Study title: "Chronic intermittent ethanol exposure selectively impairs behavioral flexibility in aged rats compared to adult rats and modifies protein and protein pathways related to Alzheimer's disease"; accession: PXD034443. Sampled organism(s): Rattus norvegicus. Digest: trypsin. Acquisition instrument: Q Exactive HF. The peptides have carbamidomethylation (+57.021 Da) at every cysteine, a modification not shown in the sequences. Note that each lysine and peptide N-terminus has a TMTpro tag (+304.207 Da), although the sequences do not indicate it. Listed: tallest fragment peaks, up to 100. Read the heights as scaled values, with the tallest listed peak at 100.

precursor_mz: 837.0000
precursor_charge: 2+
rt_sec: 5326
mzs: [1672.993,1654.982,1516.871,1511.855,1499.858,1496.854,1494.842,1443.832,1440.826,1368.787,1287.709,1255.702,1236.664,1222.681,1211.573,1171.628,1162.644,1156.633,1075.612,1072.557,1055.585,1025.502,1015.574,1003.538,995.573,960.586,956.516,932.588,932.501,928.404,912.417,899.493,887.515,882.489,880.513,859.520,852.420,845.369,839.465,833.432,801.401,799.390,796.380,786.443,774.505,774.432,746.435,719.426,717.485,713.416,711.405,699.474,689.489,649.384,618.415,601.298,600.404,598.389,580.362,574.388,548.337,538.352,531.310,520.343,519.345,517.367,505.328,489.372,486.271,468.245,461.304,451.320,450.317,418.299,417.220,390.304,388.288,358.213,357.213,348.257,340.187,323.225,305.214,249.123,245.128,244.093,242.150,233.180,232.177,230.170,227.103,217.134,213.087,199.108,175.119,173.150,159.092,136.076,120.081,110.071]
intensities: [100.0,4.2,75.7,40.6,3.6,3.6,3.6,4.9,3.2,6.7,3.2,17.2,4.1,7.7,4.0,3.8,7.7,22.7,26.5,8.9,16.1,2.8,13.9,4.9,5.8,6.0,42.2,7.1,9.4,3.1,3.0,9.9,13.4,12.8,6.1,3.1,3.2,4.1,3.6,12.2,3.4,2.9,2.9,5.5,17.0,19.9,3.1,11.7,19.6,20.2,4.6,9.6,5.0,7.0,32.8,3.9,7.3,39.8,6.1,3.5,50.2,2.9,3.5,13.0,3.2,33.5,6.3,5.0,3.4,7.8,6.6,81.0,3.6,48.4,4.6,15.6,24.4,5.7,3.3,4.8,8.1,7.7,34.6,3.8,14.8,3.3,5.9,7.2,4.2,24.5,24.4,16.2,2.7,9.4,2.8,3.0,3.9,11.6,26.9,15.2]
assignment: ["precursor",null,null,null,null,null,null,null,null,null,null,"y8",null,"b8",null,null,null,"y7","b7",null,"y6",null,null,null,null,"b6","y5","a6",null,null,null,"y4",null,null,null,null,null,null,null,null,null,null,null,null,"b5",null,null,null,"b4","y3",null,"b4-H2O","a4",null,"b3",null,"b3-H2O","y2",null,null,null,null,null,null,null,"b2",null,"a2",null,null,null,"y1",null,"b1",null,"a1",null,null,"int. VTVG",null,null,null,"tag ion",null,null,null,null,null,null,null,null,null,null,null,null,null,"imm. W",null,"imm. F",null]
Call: LVTVGWDFK, near certain, 99%
Elemental formula: C68[13C]14H127N13[15N]4O19
Bonds covered: 8 of 8
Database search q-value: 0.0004
Observed mass: 1671.985 Da
Residues whose order the peaks leave open: none